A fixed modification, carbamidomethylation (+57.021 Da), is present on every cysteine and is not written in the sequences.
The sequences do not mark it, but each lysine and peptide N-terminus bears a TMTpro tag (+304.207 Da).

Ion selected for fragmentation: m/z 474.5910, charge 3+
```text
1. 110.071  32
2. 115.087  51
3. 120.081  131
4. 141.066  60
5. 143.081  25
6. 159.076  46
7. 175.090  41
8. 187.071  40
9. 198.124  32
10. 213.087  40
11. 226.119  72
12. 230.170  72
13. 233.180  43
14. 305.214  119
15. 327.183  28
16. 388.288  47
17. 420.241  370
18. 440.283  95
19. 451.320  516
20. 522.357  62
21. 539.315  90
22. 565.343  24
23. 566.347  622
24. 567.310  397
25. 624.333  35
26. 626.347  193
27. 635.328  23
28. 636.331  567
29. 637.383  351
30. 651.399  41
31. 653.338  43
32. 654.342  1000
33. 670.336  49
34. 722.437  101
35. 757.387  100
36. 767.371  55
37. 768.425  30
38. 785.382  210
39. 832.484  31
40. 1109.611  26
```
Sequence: DFSMADK
Estimated confidence: near certain
Runners-up: none close
Modified residues: only the fixed ones
Formula: C50[13C]14H102N10[15N]4O19S
Theoretical neutral mass: 1420.7517 Da
Error: -0.4 ppm
Matched intensity: 82%
Cleavages seen: 6 of 6
Measured neutral mass: 1420.751 Da
Peak identities:
m/z 654.342: b3
m/z 566.347: y2
m/z 636.331: b3-H2O
m/z 451.320: y1
m/z 567.310: b2
m/z 420.241: b1
m/z 637.383: y3
m/z 785.382: b4
m/z 626.347: a3
m/z 120.081: immonium F
m/z 305.214: intact tag
m/z 757.387: a4
m/z 539.315: a2
m/z 767.371: b4-H2O
m/z 159.076: internal-AD-CO
m/z 187.071: internal-AD
m/z 768.425: y4

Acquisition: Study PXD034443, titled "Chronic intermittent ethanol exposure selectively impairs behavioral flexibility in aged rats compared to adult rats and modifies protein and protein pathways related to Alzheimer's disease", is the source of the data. Organism: Rattus norvegicus. Conditions of this sample: material: hippocampus; time: aged (70 weeks old at start); tmt mix: ethanol gavage and water gavage rats; fraction: 1. Proteolysis was carried out with trypsin. Spectra were acquired on Q Exactive HF.